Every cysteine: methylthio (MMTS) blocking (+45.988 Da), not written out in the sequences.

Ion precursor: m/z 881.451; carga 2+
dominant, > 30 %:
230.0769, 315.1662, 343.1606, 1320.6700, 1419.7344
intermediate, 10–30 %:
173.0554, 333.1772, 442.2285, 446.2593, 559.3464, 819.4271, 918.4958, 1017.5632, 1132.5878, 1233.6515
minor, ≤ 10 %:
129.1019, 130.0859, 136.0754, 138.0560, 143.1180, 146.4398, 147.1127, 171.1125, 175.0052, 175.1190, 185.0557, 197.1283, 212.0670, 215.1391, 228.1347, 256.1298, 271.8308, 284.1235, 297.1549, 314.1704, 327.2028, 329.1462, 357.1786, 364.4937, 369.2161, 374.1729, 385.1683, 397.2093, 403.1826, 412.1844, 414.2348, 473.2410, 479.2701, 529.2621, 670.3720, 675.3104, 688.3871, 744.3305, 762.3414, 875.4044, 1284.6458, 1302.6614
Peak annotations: 147.1127 = y1 +K; 333.1772 = y3 +GE; 446.2593 = y4 +L; 559.3464 = y5 +L; 688.3871 = y6 +E; 819.4271 = y7 +M; 918.4958 = y8 +V; 1017.5632 = y9 +V; 1132.5878 = y10 +D; 1320.6700 = y12 +ST; 1419.7344 = y13 +V; 173.0554 = b2 +DG; 230.0769 = b3 +G; 343.1606 = b4 +L; 442.2285 = b5 +V; 529.2621 = b6 +S; 129.1019 = y1-18; 130.0859 = y1-17; 315.1662 = y3-18; 670.3720 = y6-18; 1302.6614 = y12-18; 212.0670 = b3-18; 414.2348 = a5; 143.1180 = int(GL-28); 171.1125 = int(GL); 228.1347 = int(GGL); 314.1704 = int(DVV); 327.2028 = int(GGLV); 374.1729 = int(MEL); 403.1826 = int(VSTD); 473.2410 = int(VMEL)
Candidates:
#1 DGGLVSTDVVMELLGEK (0.99)
Molecular formula: C75H128N18O28S
Calculated monoisotopic mass: 1760.8866 Da
Intensity explained: 83%
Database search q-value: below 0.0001
Observed mass: 1760.887 Da
Residues whose order the peaks leave open: D1-G2, G15-E16

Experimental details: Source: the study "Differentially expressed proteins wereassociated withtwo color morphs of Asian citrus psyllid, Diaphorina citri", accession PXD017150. Sampled organism(s): Diaphorina citri. Whole psyllids cryoground, TCA/acetone precipitation, urea/TEAB resuspension, DTT reduction, MMTS alkylation, trypsin digestion, MCX SPE cleanup; LC-MS/MS on a Q Exactive. The proteins had been digested by trypsin. The instrument used was Q Exactive.